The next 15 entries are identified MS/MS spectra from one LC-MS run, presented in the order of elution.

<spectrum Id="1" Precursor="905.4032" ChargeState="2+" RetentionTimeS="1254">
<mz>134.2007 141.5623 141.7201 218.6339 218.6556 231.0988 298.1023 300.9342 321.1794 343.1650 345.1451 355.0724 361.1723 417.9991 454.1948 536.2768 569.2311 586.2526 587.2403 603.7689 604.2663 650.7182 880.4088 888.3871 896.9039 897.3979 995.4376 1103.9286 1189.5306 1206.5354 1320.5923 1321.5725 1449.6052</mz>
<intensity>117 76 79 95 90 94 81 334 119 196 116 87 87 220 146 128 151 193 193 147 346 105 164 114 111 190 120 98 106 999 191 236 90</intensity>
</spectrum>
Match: TGTTENPNDTENSQSSK, probability 90%
Calculated mass: 1808.7660 Da
Matched peaks: y3 321.1794 | y5 536.2768 | y8 880.4088 | y9 995.4376 | y11 1206.5354 | y11^2 603.7689 | y12 1320.5923 | y13 1449.6052 | b4 361.1723 | b6 604.2663 | y11-NH3 1189.5306 | b4-H2O 343.1650 | b6-H2O 586.2526 | b6-NH3 587.2403 | internal-TE 231.0988 | internal-TEN 345.1451

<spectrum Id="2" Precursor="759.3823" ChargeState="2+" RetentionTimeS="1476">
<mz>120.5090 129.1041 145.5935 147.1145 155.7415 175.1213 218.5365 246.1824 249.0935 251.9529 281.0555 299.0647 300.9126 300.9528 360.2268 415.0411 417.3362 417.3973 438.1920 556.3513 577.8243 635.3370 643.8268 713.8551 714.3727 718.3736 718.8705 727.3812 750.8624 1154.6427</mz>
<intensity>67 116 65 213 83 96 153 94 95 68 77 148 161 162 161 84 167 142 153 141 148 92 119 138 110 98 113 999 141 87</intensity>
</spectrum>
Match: M(+15.99)TDEQNARPVNVK, probability 99%
Calculated mass: 1516.7304 Da
Matched peaks: y1 147.1145 | y2 246.1824 | y3 360.2268 | y5 556.3513 | y10 1154.6427 | y10^2 577.8243 | y11^2 635.3370 | b2 249.0935 | y1-H2O 129.1041 | p-CH4SO^2 727.3812 | p-NH3^2 750.8624

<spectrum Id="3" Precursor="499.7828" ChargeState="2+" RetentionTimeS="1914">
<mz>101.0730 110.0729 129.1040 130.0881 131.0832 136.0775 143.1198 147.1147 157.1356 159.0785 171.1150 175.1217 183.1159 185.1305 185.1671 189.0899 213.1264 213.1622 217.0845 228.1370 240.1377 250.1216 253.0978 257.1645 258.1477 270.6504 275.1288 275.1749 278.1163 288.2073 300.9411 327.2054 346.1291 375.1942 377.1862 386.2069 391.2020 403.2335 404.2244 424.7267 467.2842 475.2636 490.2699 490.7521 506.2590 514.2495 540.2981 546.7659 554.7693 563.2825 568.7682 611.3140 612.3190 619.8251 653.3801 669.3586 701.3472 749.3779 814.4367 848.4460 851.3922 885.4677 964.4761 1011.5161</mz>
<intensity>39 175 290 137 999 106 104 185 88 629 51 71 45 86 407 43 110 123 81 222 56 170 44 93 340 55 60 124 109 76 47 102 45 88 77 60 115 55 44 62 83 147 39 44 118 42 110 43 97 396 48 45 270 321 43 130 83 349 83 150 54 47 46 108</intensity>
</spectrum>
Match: LALSQAHMK, probability 85%; alternatively LALAQAHM(+15.99)K, probability 5%
More than one sequence is compatible with the scan.
Calculated mass: 997.5379 Da
Matched peaks under the best match: y1 147.1147 | y6 701.3472 | y7 814.4367 | y8 885.4677 | b2 185.1305 | y1-H2O 129.1040 | y1-NH3 130.0881 | a2 157.1356 | imm(Q) 101.0730 | imm(H) 110.0729
Likely interfering peptide: SAVINYVHHAEQK/3 at m/z 499.27, with b2 159.0785 | b3 258.1477 | y2 275.1749 | y5 612.3190 | y6 749.3779 | y7 848.4460 | y8 1011.5161

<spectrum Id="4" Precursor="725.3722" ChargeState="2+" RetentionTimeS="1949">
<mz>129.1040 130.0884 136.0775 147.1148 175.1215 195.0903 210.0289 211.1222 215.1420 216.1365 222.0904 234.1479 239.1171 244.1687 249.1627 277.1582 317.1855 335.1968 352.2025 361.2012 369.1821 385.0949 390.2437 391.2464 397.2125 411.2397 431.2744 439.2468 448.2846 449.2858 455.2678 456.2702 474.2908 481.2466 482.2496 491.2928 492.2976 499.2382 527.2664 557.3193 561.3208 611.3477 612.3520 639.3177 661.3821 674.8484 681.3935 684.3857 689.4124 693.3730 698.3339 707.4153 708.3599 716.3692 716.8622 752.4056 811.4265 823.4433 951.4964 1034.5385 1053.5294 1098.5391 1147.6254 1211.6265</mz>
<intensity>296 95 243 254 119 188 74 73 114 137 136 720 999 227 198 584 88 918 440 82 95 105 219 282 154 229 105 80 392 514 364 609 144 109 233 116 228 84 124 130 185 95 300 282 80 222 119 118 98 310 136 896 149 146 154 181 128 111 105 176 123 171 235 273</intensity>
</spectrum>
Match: THLM(+15.99)QAIGNAYSK, probability 99%
Calculated mass: 1448.7082 Da
Matched peaks: y1 147.1148 | y2 234.1479 | y3 397.2125 | y6 639.3177 | y7 752.4056 | y8 823.4433 | y9 951.4964 | y10 1098.5391 | y11 1211.6265 | y12^2 674.8484 | b2 239.1171 | b3 352.2025 | b4 499.2382 | b6 698.3339 | b7 811.4265 | b10 1053.5294 | b10^2 527.2664 | y1-H2O 129.1040 | y1-NH3 130.0884 | y2-H2O 216.1365 | y10-CH4SO 1034.5385 | y11-CH4SO 1147.6254 | a2 211.1222 | p-CH4SO^2 693.3730 | p-H2O^2 716.3692 | p-NH3^2 716.8622 | imm(Y) 136.0775

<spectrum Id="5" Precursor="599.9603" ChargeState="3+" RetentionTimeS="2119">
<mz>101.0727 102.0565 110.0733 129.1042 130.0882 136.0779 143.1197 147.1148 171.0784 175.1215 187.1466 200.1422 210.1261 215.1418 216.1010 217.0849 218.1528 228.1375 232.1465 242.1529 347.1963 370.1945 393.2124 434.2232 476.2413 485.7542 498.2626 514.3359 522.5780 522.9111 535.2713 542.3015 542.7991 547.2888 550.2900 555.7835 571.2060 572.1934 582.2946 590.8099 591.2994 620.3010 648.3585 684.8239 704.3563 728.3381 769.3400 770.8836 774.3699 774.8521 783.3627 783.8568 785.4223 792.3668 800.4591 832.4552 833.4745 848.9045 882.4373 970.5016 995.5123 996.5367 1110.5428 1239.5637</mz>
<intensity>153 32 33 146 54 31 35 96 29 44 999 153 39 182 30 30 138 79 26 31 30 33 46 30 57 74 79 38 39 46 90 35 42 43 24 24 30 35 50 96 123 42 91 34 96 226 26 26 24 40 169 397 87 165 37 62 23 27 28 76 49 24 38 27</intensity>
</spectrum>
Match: TLQSEEDYKIDEEAK, probability 99%
Calculated mass: 1796.8316 Da
Matched peaks: y1 147.1148 | y2 218.1528 | y3 347.1963 | y4 476.2413 | y6 704.3563 | y7 832.4552 | y8 995.5123 | y8^2 498.2626 | y9 1110.5428 | y9^2 555.7835 | y10^2 620.3010 | y11^2 684.8239 | y12^2 728.3381 | y13^2 792.3668 | y14^2 848.9045 | b2 215.1418 | y1-H2O 129.1042 | y1-NH3 130.0882 | y2-H2O 200.1422 | y13-H2O^2 783.3627 | y13-NH3^2 783.8568 | a2 187.1466 | internal-QS 216.1010 | internal-SE 217.0849 | internal-LQ 242.1529 | imm(Q) 101.0727 | imm(E) 102.0565 | imm(Y) 136.0779
Likely interfering peptide: NLGQHLTAMGR/2 at m/z 599.32, with y1 175.1215 | b2 228.1375 | y4 434.2232 | y5 535.2713 | y6 648.3585 | y7 785.4223 | y9 970.5016

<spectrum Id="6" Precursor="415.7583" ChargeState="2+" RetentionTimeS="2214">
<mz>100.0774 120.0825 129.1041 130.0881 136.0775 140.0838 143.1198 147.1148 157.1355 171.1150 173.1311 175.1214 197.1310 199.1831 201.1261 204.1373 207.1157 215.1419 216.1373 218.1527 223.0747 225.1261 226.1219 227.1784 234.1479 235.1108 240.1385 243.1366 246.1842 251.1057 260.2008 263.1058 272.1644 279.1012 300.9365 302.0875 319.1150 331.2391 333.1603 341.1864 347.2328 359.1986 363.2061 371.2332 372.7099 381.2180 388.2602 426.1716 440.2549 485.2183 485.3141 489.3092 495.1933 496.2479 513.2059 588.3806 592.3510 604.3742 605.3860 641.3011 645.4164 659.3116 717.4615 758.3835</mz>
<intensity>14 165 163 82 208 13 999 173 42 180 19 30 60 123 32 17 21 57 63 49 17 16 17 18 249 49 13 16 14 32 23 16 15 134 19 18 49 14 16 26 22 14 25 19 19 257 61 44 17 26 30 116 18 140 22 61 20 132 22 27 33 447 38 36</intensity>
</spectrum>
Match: ELVTGIAK, probability 90%
Calculated mass: 829.4909 Da
Matched peaks: y1 147.1148 | y2 218.1527 | y3 331.2391 | y4 388.2602 | y5 489.3092 | y6 588.3806 | b2 243.1366 | y1-H2O 129.1041 | y1-NH3 130.0881 | y2-NH3 201.1261 | y4-NH3 371.2332 | b2-H2O 225.1261 | a2 215.1419
Likely interfering peptide: AVYDFSK/2 at m/z 415.21, with b2 171.1150 | y2 234.1479 | y3 381.2180 | y4 496.2479 | y5 659.3116 | y6 758.3835

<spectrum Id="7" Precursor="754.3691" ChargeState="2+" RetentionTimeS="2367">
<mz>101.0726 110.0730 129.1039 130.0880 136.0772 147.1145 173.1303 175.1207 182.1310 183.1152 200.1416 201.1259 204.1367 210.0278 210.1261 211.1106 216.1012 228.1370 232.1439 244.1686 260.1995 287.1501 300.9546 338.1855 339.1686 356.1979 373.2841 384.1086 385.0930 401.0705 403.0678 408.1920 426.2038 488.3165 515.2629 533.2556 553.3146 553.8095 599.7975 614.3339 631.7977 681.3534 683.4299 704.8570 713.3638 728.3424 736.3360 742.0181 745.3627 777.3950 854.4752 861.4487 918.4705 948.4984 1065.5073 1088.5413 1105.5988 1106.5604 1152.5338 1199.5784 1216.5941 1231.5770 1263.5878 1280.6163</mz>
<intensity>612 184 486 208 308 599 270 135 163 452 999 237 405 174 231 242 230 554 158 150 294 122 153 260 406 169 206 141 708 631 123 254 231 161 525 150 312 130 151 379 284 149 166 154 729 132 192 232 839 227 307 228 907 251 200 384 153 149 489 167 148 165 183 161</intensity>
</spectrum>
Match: QVQSM(+15.99)GPM(+15.99)EDLLK, probability 99%
Calculated mass: 1506.7058 Da
Matched peaks: y1 147.1145 | y2 260.1995 | y3 373.2841 | y4 488.3165 | y7 861.4487 | y8 918.4705 | y9 1065.5073 | y9^2 533.2556 | y10 1152.5338 | b2 228.1370 | b3 356.1979 | y1-H2O 129.1039 | y1-NH3 130.0880 | y8-CH4SO 854.4752 | y10-CH4SO 1088.5413 | y11-CH4SO 1216.5941 | y11-H2O^2 631.7977 | b2-H2O 210.1261 | b2-NH3 211.1106 | b3-H2O 338.1855 | b3-NH3 339.1686 | b4-NH3 426.2038 | a1 101.0726 | a2 200.1416 | p-H2O^2 745.3627 | internal-QS 216.1012

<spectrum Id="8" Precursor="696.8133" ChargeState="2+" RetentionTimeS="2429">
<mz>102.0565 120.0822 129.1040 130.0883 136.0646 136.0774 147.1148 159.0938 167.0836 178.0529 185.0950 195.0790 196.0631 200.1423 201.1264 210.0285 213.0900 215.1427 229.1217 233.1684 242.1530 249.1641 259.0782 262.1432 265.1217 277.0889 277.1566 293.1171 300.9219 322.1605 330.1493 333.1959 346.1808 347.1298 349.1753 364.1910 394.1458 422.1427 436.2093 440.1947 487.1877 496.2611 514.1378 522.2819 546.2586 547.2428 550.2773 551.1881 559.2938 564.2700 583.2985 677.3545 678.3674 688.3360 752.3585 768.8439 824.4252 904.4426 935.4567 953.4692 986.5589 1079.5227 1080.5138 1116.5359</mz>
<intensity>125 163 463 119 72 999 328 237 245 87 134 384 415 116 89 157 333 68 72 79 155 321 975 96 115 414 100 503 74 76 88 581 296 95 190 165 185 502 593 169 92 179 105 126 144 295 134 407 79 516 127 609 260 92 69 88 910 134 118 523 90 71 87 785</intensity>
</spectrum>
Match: EM(+15.99)YEFIQSSDK, probability 99%
Calculated mass: 1391.5915 Da
Matched peaks: y1 147.1148 | y2 262.1432 | y3 349.1753 | y4 436.2093 | y5 564.2700 | y6 677.3545 | y7 824.4252 | y8 953.4692 | y9 1116.5359 | b2 277.0889 | y1-H2O 129.1040 | y1-NH3 130.0883 | y5-H2O 546.2586 | y5-NH3 547.2428 | y8-H2O 935.4567 | b2-CH4SO 213.0900 | b2-H2O 259.0782 | b3-H2O 422.1427 | b4-H2O 551.1881 | a1 102.0565 | internal-IQ 242.1530 | internal-YE-CO 265.1217 | internal-YE 293.1171 | imm(F) 120.0822 | imm(Y) 136.0774

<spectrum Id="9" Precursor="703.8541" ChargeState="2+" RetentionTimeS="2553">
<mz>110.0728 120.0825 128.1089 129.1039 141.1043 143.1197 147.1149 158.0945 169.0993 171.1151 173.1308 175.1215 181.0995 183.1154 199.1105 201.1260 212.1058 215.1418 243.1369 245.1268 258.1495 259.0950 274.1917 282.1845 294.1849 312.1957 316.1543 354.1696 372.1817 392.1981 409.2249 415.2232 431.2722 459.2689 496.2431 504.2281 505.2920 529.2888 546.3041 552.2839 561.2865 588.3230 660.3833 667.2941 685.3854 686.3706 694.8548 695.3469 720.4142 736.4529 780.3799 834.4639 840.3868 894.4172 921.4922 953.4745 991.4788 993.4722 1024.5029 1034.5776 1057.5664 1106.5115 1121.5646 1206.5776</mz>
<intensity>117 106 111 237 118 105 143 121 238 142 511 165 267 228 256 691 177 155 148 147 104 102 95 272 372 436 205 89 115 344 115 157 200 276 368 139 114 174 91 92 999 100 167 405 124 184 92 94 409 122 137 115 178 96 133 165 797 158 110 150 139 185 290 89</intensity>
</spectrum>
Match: DGLPALTM(+15.99)NTTEK, probability 90%
Calculated mass: 1405.6759 Da
Matched peaks: y1 147.1149 | y7 840.3868 | y8 953.4745 | y9 1024.5029 | y10 1121.5646 | y10^2 561.2865 | y1-H2O 129.1039 | y10-CH4SO 1057.5664 | y10-CH4SO^2 529.2888 | y10-H2O^2 552.2839 | a3 258.1495 | p-H2O^2 694.8548 | p-NH3^2 695.3469

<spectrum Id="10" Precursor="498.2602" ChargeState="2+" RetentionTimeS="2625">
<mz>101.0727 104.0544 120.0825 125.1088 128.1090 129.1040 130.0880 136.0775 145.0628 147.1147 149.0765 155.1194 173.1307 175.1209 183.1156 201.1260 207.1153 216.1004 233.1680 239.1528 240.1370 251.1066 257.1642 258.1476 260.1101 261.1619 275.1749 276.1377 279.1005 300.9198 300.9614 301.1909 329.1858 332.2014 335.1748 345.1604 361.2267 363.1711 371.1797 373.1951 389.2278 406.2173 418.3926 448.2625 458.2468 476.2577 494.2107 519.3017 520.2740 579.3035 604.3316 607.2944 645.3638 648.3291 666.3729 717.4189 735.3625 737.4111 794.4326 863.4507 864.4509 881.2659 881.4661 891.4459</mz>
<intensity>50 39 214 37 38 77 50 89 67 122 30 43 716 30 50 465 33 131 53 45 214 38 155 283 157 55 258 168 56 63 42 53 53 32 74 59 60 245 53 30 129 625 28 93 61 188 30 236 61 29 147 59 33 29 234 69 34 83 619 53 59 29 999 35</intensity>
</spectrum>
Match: YDIGAVAMR, probability 90%
Calculated mass: 994.4906 Da
Matched peaks: y1 175.1209 | y6 604.3316 | y7 717.4189 | b2 279.1005 | a2 251.1066 | imm(M) 104.0544 | imm(Y) 136.0775
Likely interfering peptide: ISGAFIMQK/2 at m/z 497.78, with y1 147.1147 | b2 201.1260 | b3 258.1476 | y2 275.1749 | b4 329.1858 | y3 406.2173 | b5 476.2577 | y4 519.3017 | y5 666.3729 | y6 737.4111 | y7 794.4326 | y8 881.4661

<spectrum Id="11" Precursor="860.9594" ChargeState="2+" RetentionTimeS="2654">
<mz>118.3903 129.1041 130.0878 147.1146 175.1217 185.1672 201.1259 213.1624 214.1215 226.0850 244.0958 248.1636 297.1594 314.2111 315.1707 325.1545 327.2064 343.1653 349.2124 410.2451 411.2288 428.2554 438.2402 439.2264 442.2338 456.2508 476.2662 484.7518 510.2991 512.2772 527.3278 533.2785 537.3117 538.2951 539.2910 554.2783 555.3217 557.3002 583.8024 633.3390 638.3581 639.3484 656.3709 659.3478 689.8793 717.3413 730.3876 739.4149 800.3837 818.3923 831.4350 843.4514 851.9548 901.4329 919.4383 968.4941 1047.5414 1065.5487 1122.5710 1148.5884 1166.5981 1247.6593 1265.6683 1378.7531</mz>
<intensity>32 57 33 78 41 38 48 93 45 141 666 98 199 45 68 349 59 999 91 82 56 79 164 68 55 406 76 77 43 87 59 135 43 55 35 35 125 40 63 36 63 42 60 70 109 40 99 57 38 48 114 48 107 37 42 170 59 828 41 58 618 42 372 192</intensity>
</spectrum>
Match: ENVLVTPHTAFYTTK, probability 99%
Calculated mass: 1719.8832 Da
Matched peaks: y1 147.1146 | y2 248.1636 | y3 349.2124 | y4 512.2772 | y5 659.3478 | y6 730.3876 | y7 831.4350 | y8 968.4941 | y8^2 484.7518 | y9 1065.5487 | y9^2 533.2785 | y10 1166.5981 | y10^2 583.8024 | y11 1265.6683 | y11^2 633.3390 | y12 1378.7531 | y12^2 689.8793 | y13^2 739.4149 | b2 244.0958 | b3 343.1653 | b4 456.2508 | b5 555.3217 | b6 656.3709 | y1-H2O 129.1041 | y1-NH3 130.0878 | y9-H2O 1047.5414 | y10-H2O 1148.5884 | y11-H2O 1247.6593 | b2-H2O 226.0850 | b3-H2O 325.1545 | b4-H2O 438.2402 | b4-NH3 439.2264 | b5-H2O 537.3117 | b5-NH3 538.2951 | b6-H2O 638.3581 | b6-NH3 639.3484 | a3 315.1707 | a4 428.2554 | a5 527.3278 | p-H2O^2 851.9548 | internal-VL-CO 185.1672 | internal-VT 201.1259 | internal-VL 213.1624 | internal-NV 214.1215 | internal-LVT 314.2111 | internal-NVL 327.2064 | internal-PHTAF 554.2783 | internal-PHTAFY 717.3413

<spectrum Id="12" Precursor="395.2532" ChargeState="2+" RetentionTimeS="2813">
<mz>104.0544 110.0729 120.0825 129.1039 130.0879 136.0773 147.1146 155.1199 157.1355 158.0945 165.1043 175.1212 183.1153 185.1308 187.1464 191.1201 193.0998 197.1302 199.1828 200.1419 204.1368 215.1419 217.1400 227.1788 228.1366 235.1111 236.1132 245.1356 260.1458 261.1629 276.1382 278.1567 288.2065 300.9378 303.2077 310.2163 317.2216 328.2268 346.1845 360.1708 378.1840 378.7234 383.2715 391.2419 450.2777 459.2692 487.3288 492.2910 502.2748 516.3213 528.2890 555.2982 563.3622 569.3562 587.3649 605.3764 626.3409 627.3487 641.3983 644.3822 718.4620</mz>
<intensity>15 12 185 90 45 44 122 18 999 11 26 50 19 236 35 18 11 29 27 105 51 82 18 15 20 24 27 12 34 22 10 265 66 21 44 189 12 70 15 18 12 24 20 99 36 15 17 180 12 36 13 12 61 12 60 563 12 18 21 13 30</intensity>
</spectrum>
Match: AILTIMK, probability 99%
Calculated mass: 788.4830 Da
Matched peaks: y1 147.1146 | y2 278.1567 | y3 391.2419 | y4 492.2910 | y5 605.3764 | y6 718.4620 | b2 185.1308 | y1-H2O 129.1039 | y1-NH3 130.0879 | y2-H2O 260.1458 | y5-H2O 587.3649 | a2 157.1355 | internal-LT-CO 187.1464 | internal-LT-H2O 197.1302 | internal-IL-CO 199.1828 | internal-LT 215.1419 | internal-IM-CO 217.1400 | internal-IL 227.1788 | internal-IM 245.1356 | internal-ILT-H2O 310.2163 | internal-ILT 328.2268 | internal-TIM 346.1845 | internal-LTIM 459.2692 | imm(M) 104.0544

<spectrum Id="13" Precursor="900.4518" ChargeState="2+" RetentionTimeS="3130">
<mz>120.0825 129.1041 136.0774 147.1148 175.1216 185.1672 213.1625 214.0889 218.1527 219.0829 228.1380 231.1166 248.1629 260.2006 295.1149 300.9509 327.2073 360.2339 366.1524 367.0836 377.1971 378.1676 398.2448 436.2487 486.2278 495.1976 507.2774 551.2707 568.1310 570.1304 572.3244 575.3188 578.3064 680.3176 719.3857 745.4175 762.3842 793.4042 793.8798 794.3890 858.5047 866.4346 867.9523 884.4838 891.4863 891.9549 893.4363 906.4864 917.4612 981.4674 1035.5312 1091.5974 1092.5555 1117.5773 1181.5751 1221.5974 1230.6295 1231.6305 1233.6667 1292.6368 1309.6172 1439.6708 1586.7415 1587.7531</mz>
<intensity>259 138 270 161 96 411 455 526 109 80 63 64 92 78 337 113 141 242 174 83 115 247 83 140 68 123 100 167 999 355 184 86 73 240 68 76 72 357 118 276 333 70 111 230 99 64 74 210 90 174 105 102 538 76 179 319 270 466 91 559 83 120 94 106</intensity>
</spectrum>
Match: VIFM(+15.99)AEGEILEDSTTK picked at isotope +1, probability 90%
Calculated mass: 1797.8706 Da
Matched peaks: y1 147.1148 | y2 248.1629 | y4 436.2487 | y5 551.2707 | y6 680.3176 | y7 793.4042 | y8 906.4864 | y9 1035.5312 | y10 1092.5555 | y11 1221.5974 | y12 1292.6368 | y13 1439.6708 | y14 1586.7415 | y14^2 793.8798 | b2 213.1625 | b3 360.2339 | b5 578.3064 | y1-H2O 129.1041 | b11-H2O 1230.6295 | a2 185.1672 | p-CH4SO^2 867.9523 | internal-FM(+15.99)A 366.1524 | internal-FM(+15.99)AE 495.1976 | imm(F) 120.0825 | b11-H2O isotope 1231.6305 | y14 isotope 1587.7531

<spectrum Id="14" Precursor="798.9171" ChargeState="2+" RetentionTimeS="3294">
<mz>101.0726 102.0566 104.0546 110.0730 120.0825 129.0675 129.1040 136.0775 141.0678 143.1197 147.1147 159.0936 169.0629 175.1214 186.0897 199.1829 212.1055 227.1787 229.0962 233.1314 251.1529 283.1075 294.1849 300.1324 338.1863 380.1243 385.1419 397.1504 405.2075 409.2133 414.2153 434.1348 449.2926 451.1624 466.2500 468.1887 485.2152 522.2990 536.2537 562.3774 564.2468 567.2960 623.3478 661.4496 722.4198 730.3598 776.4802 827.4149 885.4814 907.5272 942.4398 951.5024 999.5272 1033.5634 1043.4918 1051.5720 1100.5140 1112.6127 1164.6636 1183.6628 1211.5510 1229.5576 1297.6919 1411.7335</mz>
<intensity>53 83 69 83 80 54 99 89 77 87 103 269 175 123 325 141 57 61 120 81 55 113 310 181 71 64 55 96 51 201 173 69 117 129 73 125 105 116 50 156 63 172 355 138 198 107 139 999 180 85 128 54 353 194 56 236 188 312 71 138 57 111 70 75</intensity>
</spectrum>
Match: GQNNALNYVTLDFK, probability 99%
Calculated mass: 1595.7944 Da
Matched peaks: y1 147.1147 | y2 294.1849 | y3 409.2133 | y4 522.2990 | y5 623.3478 | y6 722.4198 | y7 885.4814 | y8 999.5272 | y9 1112.6127 | y11 1297.6919 | y12 1411.7335 | b2 186.0897 | b3 300.1324 | b5 485.2152 | y1-H2O 129.1040 | b2-NH3 169.0629 | b3-NH3 283.1075 | b4-NH3 397.1504 | b5-NH3 468.1887 | imm(Q) 101.0726 | imm(F) 120.0825 | imm(Y) 136.0775

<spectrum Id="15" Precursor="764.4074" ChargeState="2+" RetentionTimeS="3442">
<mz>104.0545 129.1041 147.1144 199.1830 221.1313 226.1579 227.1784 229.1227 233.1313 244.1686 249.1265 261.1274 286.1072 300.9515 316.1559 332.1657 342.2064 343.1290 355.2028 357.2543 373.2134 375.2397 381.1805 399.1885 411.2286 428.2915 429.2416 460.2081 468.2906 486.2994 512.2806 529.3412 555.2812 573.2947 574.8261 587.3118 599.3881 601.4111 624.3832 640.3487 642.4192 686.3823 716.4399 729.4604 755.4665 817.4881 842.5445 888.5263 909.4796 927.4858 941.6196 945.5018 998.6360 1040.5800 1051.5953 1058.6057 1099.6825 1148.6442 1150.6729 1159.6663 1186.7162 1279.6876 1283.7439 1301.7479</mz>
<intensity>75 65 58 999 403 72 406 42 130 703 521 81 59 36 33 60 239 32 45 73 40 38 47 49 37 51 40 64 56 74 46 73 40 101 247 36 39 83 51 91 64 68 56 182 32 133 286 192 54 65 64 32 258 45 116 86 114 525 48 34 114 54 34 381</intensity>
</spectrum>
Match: TFMPYATDLIVTR, probability 99%
Calculated mass: 1526.7803 Da
Matched peaks: y3 375.2397 | y5 601.4111 | y6 716.4399 | y7 817.4881 | y8 888.5263 | y9 1051.5953 | y10 1148.6442 | y10^2 574.8261 | y11 1279.6876 | y11^2 640.3487 | b2 249.1265 | a2 221.1313 | internal-PYA 332.1657 | imm(M) 104.0545
Likely interfering peptide: IIDSTGVLSLTAIPK/2 at m/z 764.46, with y1 147.1144 | b2 227.1784 | y2 244.1686 | b3 342.2064 | y3 357.2543 | y4 428.2915 | b4 429.2416 | y5 529.3412 | b6 587.3118 | b7 686.3823 | y7 729.4604 | y8 842.5445 | y9 941.6196 | y10 998.6360 | y11 1099.6825 | y12 1186.7162 | y13 1301.7479

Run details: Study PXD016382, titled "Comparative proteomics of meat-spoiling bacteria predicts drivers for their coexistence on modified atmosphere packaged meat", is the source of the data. Experimental condition: material: bacterial cells; medium: meat simulation medium; time: exponential growth phase. Proteolysis was carried out with trypsin. The instrument was Q Exactive HF-X, and the fragmentation method was HCD.